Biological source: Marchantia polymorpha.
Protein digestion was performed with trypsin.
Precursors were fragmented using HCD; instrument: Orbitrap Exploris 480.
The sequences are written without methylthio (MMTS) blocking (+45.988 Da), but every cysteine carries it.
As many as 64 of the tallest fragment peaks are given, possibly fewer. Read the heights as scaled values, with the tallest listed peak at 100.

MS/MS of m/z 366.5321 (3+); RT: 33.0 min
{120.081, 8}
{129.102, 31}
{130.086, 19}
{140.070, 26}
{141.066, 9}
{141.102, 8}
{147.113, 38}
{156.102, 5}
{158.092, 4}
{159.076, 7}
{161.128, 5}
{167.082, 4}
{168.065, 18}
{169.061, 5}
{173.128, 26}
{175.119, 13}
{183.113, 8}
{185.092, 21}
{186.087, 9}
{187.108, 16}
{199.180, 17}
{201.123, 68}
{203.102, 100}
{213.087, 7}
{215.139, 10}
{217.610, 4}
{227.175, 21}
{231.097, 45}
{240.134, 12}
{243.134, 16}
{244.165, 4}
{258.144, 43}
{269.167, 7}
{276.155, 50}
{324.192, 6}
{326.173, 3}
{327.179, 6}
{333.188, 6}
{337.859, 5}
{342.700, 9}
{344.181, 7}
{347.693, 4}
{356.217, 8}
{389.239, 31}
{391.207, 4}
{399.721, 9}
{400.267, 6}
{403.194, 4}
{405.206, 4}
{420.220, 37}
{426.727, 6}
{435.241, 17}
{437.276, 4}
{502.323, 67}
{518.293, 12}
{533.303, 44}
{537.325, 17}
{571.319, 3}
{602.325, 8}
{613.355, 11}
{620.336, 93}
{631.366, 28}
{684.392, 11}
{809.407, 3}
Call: DLANFHRPK (very strong, 99%)
Modifications: none | Theoretical neutral mass: 1096.5778 Da | Precursor mass error: -3.0 ppm | Matched intensity: 22% | Backbone bonds with an ion: 7 of 8 | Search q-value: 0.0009 | Precursor neutral mass: 1096.574 Da | Order taken from the database: D1-L2
Labelled peaks: 147.113 y_1 | 244.165 y_2 | 400.267 y_3 | 537.325 y_4 | 269.167 y_4(2+) | 684.392 y_5 | 342.700 y_5(2+) | 399.721 y_6(2+) | 435.241 y_7(2+) | 129.102 y_1-H2O | 130.086 y_1-NH3 | 391.207 y_6-NH3(2+) | 426.727 y_7-NH3(2+) | 201.123 a_2 | 120.081 imm. F